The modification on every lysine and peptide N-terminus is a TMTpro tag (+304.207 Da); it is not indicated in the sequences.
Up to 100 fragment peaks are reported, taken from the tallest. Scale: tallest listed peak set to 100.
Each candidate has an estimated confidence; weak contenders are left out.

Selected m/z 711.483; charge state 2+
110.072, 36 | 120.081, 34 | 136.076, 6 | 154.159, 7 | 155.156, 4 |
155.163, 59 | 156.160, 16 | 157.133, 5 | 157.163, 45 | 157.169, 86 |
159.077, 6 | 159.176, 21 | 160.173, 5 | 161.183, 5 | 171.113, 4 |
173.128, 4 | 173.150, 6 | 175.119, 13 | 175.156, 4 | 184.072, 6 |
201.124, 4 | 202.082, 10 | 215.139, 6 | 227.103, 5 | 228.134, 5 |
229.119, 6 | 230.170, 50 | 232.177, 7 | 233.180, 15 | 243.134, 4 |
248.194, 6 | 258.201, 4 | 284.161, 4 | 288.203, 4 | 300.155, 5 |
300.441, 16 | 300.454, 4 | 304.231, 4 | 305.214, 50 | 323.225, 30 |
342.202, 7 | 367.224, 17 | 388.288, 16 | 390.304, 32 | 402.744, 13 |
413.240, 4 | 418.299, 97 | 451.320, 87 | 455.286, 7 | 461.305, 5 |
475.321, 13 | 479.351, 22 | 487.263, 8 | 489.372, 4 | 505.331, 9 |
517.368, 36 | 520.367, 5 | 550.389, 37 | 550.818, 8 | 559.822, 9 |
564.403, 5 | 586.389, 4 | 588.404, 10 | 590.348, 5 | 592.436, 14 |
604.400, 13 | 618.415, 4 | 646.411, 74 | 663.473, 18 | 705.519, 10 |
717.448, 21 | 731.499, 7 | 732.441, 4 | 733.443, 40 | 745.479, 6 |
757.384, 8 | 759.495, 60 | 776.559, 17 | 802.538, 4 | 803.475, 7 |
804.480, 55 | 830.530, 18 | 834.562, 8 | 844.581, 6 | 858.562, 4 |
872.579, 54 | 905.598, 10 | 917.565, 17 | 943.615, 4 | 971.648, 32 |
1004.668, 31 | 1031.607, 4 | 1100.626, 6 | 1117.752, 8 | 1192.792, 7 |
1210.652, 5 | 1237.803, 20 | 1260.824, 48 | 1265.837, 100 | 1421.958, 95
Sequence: LLDLLVK, 85%
Calculated monoisotopic mass: 1420.9514 Da
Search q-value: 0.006
Residues whose order the peaks leave open: L2-D3
Assigned peaks:
| m/z | ion |
|---|---|
| 305.214 | cleaved tag |
| 342.202 | int(LDL) |
| 390.304 | a1 |
| 418.299 | b1 |
| 451.320 | y1 |
| 455.286 | int(LDLL) |
| 550.389 | y2 |
| 618.415 | a3 |
| 646.411 | b3 |
| 663.473 | y3 |
| 731.499 | a4 |
| 759.495 | b4 |
| 776.559 | y4 |
| 844.581 | a5 |
| 872.579 | b5 |
| 971.648 | b6 |
| 1004.668 | y6 |
| 1421.958 | parent |

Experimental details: The sample was sourced from Homo sapiens. Digested with trypsin. Measurements were performed with Q Exactive HF-X as the instrument. Fragment m/z values are singly charged equivalents where a charge could be assigned, and as recorded otherwise.